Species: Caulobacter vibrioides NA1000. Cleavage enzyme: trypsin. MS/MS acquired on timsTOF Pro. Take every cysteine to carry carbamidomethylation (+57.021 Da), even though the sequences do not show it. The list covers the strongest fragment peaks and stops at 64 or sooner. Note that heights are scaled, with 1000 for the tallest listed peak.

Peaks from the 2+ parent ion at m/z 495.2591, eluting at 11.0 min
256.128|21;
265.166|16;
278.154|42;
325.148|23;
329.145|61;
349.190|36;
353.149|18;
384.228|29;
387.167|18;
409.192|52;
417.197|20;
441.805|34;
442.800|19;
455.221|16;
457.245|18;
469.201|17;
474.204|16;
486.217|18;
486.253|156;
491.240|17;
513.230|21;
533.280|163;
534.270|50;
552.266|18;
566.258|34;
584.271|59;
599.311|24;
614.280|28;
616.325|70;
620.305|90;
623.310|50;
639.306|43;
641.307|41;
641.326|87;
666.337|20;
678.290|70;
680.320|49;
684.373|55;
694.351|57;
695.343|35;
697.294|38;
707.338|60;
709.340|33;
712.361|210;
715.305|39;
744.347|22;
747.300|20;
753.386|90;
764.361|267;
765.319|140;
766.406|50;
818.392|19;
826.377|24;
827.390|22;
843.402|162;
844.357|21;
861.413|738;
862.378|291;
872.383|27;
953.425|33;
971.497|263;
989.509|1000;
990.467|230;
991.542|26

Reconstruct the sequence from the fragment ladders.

The precursor's neutral mass is 988.504 Da, given m/z 495.2591 and charge 2+.

y series, reading in from the C-terminus, initial value water plus a proton (19.018):
y2 278.154: +259.136 = maybe K + M; order not shown
y3 349.190: +71.036 = A
y5 533.280: +184.090 = maybe P + S; order not shown
y6 620.305: +87.025 = S
y7 707.338: +87.033 = S
y8 764.361: +57.023 = G
y9 861.413: +97.052 = P
Mass difference, last y ion to MH+: 128.10 = K

b series from the N-terminal end, starting value H+ (1.007):
b? 457.245: +456.238 = a gap (residues unknown)
b? 641.326: +184.081 = maybe P + S; order not shown
b? 712.361: +71.035 = A
b? 843.402: +131.041 = M
Whole peptide (MH+, less water) minus the last b ion: 128.10 = K

So far the sequence reads KPGSS[184.081]AMK, with masses in place of the unread parts.

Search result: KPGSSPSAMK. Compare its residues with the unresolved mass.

- PS: calculated 184.085, observed 184.081
Total: 988.501 Da calculated, 988.504 Da from the precursor.

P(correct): 0.99
Fragment ions:
| m/z | ion |
|---|---|
| 989.509 | parent |
| 861.413 | y9 |
| 764.361 | y8 |
| 712.361 | b8 |
| 533.280 | y5 |
| 843.402 | b9 |
| 486.253 | parent-H2O++ |
| 620.305 | y6 |
| 641.326 | b7 |
| 329.145 | int PGSS |
| 707.338 | y7 |
| 694.351 | b8-H2O |
| 623.310 | b7-H2O |
| 278.154 | y2 |
| 349.190 | y3 |
| 826.377 | b9-NH3 |
| 513.230 | int PGSSPS |
| 256.128 | int PSA |
| 457.245 | b5 |
| 387.167 | int PSAM |
| 265.166 | b3-H2O |
Likely interfering peptide: KPSGEDMAR (2+, m/z 495.74): b6 614.280, y6 678.290, y7 765.319, y8 862.378